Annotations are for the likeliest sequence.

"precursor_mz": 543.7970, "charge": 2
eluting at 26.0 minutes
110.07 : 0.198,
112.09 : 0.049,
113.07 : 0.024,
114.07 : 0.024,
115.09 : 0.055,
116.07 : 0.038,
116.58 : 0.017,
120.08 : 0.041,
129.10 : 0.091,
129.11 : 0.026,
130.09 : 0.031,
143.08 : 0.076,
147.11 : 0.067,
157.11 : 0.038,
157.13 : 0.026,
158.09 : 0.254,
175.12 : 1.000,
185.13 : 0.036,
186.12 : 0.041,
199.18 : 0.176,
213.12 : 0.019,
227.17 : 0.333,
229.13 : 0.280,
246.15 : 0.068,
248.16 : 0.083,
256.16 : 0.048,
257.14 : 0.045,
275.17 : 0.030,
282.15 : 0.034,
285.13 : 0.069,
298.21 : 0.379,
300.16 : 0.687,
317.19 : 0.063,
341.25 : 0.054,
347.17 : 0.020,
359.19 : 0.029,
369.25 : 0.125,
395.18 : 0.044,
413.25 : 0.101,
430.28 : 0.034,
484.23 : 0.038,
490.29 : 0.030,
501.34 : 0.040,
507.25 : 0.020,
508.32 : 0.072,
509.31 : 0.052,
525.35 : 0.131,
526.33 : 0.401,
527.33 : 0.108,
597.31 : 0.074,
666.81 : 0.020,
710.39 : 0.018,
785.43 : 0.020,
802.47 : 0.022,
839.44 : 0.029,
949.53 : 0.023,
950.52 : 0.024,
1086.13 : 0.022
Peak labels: imm(H) at 110.07, imm(F) at 120.08, y1-H2O at 129.10, y1-NH3 at 130.09, y1 at 147.11, y2 at 248.16, a2 at 257.14, b2 at 285.13, y3-H2O at 359.19, b3-H2O at 395.18, b4 at 484.23, y4 at 490.29, b5 at 597.31, b6 at 710.39, y7-NH3 at 785.43, y7 at 802.47, b7 at 839.44, y8 at 949.53
Peptide call: HFQAILETK
Confidence: 90%
Bond coverage: 7 of 8 | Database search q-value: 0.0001 | Residues the ladder does not order: Q3-A4

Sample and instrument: Peptides were produced with trypsin as the protease. Mass spectrometer Orbitrap Exploris 480, fragmentation HCD.